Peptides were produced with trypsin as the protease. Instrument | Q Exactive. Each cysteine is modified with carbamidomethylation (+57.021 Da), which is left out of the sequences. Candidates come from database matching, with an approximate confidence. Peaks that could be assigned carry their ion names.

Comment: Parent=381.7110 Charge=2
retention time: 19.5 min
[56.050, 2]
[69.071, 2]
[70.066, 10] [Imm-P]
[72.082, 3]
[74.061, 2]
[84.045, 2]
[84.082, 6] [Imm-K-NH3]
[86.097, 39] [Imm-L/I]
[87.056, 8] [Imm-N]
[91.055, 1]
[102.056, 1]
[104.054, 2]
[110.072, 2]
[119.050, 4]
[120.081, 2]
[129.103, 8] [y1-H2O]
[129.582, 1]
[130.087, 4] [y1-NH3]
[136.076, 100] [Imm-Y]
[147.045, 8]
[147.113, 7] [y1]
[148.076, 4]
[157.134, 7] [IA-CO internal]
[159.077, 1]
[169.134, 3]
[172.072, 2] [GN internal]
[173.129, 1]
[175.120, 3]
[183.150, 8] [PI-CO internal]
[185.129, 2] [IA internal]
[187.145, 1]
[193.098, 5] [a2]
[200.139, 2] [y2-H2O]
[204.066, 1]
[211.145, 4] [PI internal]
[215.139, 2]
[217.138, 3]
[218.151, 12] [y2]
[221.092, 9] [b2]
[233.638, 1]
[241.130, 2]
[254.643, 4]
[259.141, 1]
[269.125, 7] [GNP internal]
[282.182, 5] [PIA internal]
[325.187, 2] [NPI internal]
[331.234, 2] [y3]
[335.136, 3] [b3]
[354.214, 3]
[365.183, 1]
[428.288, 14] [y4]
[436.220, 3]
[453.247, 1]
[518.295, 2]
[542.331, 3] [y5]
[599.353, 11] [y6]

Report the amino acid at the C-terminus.
Lysine (K)

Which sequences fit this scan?
  YGNPIAK | very high, 99%

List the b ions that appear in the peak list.
b2 and b3.

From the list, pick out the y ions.
y1, y2, y3, y4, y5 and y6.